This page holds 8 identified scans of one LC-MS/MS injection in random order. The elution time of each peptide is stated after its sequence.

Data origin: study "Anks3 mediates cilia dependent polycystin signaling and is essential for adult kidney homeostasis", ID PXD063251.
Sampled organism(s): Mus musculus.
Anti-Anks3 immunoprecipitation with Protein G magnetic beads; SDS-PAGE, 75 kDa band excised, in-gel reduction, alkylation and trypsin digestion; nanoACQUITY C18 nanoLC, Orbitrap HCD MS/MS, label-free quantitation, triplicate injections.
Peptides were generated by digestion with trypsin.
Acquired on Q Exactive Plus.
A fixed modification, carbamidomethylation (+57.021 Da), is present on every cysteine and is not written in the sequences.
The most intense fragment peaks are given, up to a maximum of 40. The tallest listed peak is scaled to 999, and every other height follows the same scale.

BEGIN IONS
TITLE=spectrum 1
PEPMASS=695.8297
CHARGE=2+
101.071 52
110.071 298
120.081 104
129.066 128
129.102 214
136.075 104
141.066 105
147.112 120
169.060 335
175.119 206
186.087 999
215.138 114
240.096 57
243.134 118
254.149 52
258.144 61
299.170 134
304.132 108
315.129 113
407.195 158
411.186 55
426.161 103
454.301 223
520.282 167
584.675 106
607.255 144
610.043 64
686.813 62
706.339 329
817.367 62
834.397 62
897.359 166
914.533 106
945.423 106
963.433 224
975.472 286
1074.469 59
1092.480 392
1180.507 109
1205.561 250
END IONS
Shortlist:
#1 GQIEEQGELMEK	0.99
Identified fragments: {"Q immonium": 101.071, "y1-H2O": 129.102, "y1": 147.112, "b2-NH3": 169.060, "b2": 186.087, "int(IE-CO)": 215.138, "int(IE)": 243.134, "y2-H2O": 258.144, "b3": 299.170, "int(EQG)": 315.129, "y3": 407.195, "b4-NH3": 411.186, "y4": 520.282, "prec-H2O++": 686.813, "y6": 706.339, "y7-NH3": 817.367, "y7": 834.397, "y8-H2O": 945.423, "y8": 963.433, "y9-H2O": 1074.469, "y9": 1092.480, "y10": 1205.561}
Recorded at 55.5 min

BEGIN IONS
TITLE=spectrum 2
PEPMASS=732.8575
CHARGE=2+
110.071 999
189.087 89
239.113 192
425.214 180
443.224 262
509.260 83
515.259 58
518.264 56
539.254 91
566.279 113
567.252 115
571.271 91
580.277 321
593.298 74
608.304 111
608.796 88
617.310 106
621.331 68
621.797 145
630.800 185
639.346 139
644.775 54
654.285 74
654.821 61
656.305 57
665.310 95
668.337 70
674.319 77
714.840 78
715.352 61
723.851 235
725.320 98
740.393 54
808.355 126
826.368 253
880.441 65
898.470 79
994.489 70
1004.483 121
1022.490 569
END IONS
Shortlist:
#1 GSSPTHSATPVHTSV	0.99
Identified fragments: {"H immonium": 110.071, "int(TS)": 189.087, "int(TH)": 239.113, "y4-H2O": 425.214, "y4": 443.224, "y10-H2O++": 509.260, "y10++": 518.264, "a6": 539.254, "b6": 567.252, "b12-H2O++": 571.271, "b12++": 580.277, "y12-H2O++": 608.304, "y12++": 617.310, "y6-H2O": 621.331, "b13-H2O++": 621.797, "b13++": 630.800, "y6": 639.346, "b7": 654.285, "b14-H2O++": 665.310, "b14++": 674.319, "prec-H2O++": 723.851, "b8": 725.320, "y7": 740.393, "b9-H2O": 808.355, "b9": 826.368, "y9": 898.470, "a11": 994.489, "b11-H2O": 1004.483, "b11": 1022.490}
Recorded at 37.1 min

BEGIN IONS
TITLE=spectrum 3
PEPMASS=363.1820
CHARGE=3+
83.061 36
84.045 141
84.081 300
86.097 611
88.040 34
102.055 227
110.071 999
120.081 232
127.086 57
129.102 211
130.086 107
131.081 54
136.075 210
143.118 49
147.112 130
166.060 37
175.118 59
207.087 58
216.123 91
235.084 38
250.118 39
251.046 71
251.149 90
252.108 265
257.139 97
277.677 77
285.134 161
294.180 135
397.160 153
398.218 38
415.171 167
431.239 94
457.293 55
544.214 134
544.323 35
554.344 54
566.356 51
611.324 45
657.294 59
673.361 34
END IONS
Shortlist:
#1 HNYELHFK	0.99
Identified fragments: {"E-H2O immonium": 84.045, "K-NH3 immonium": 84.081, "L/I immonium": 86.097, "E immonium": 102.055, "H immonium": 110.071, "F immonium": 120.081, "y1-H2O": 129.102, "y1-NH3": 130.086, "Y immonium": 136.075, "y1": 147.112, "y3++": 216.123, "b2-NH3": 235.084, "int(LH)": 251.149, "b2": 252.108, "int(HF-CO)": 257.139, "int(HF)": 285.134, "y2": 294.180, "b3-H2O": 397.160, "int(LHF)": 398.218, "b3": 415.171, "y3": 431.239, "b4": 544.214, "y4": 544.323, "b5": 657.294, "y5": 673.361}
Recorded at 51.8 min

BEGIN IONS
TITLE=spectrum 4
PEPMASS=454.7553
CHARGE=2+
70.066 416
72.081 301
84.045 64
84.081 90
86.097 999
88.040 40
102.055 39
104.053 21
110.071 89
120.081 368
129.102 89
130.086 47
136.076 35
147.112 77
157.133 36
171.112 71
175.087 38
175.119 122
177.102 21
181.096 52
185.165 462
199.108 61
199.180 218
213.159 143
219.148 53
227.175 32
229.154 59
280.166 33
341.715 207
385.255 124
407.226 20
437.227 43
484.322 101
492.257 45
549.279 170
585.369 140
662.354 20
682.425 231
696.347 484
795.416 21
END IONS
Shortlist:
#1 LVFGMVSR	0.99
Identified fragments: {"V immonium": 72.081, "L/I immonium": 86.097, "M immonium": 104.053, "F immonium": 120.081, "y1": 175.119, "a2": 185.165, "b2": 213.159, "y4": 492.257, "y5": 549.279, "y6": 696.347, "y7": 795.416}
Recorded at 89.9 min

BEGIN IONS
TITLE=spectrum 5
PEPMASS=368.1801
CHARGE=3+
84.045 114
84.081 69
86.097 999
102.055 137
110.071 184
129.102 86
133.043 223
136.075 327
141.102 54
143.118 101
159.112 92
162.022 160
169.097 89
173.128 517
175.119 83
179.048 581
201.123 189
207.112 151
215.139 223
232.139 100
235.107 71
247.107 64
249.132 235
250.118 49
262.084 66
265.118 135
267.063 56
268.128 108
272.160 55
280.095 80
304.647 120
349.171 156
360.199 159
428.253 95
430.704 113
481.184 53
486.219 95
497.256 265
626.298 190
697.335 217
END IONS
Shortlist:
#1 LEYAEHQGR	0.99
Identified fragments: {"E-H2O immonium": 84.045, "L/I immonium": 86.097, "E immonium": 102.055, "H immonium": 110.071, "Y immonium": 136.075, "y1": 175.119, "int(YA-CO)": 207.112, "a2": 215.139, "y2": 232.139, "int(YA)": 235.107, "y4++": 249.132, "y5-H2O++": 304.647, "y6++": 349.171, "y3": 360.199, "y7++": 430.704, "y8-H2O++": 486.219, "y4": 497.256, "y5": 626.298, "y6": 697.335}
Recorded at 27.0 min

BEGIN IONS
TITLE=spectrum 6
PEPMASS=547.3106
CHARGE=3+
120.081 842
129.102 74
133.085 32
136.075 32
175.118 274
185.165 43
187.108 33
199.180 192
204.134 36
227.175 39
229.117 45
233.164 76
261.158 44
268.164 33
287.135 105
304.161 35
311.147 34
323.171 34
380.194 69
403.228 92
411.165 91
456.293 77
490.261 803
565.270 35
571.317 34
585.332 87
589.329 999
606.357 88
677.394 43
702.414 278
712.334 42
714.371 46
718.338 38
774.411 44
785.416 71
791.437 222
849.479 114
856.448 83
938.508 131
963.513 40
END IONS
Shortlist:
#1 LLGPGPAANFLVSVER	0.99
Identified fragments: {"F immonium": 120.081, "y1": 175.118, "int(VS)": 187.108, "a2": 199.180, "b2": 227.175, "int(VE)": 229.117, "int(FL-CO)": 233.164, "int(FL)": 261.158, "int(LGP)": 268.164, "y2-NH3": 287.135, "y2": 304.161, "int(PGPA)": 323.171, "y3": 403.228, "y4": 490.261, "y5-H2O": 571.317, "y5": 589.329, "b7": 606.357, "b8": 677.394, "y6": 702.414, "b9-NH3": 774.411, "b9": 791.437, "y7": 849.479, "b10": 938.508}
Recorded at 141.3 min

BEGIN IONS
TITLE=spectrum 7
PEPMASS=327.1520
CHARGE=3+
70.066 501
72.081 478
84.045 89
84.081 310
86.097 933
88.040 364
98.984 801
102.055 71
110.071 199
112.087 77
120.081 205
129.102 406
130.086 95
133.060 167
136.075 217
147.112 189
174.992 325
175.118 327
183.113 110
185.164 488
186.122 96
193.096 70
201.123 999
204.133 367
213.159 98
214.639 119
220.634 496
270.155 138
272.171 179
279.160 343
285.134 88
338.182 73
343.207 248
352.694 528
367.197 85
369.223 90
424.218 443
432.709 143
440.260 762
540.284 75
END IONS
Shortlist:
#1 DCFERPR	0.99
Identified fragments: {"P immonium": 70.066, "E-H2O immonium": 84.045, "a1": 88.040, "E immonium": 102.055, "R-NH3 immonium": 112.087, "F immonium": 120.081, "y1": 175.118, "y3++": 214.639, "y4-H2O++": 270.155, "y2": 272.171, "y4++": 279.160, "y5++": 352.694, "y6++": 432.709, "y4-NH3": 540.284}
Recorded at 31.0 min

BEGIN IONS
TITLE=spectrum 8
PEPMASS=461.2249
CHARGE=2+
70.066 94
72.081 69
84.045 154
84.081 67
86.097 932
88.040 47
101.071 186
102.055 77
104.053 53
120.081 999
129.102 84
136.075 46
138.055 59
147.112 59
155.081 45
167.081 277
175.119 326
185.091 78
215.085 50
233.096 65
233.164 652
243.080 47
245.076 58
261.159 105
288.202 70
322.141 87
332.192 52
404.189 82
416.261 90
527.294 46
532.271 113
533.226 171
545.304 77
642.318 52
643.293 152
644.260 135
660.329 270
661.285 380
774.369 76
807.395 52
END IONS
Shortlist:
#1 FLQENDR	0.99
Identified fragments: {"E-H2O immonium": 84.045, "L/I immonium": 86.097, "D immonium": 88.040, "Q immonium": 101.071, "E immonium": 102.055, "F immonium": 120.081, "y1": 175.119, "a2": 233.164, "b2": 261.159, "y5-H2O++": 322.141, "y3": 404.189, "y4": 533.226, "y5-NH3": 644.260, "y5": 661.285, "y6": 774.369}
Probably co-isolated: IFQAENAK, 2+, precursor 460.75. Ions: y1 147.112, y3 332.192, y5 532.271, y6 660.329, y7 807.395
Recorded at 35.3 min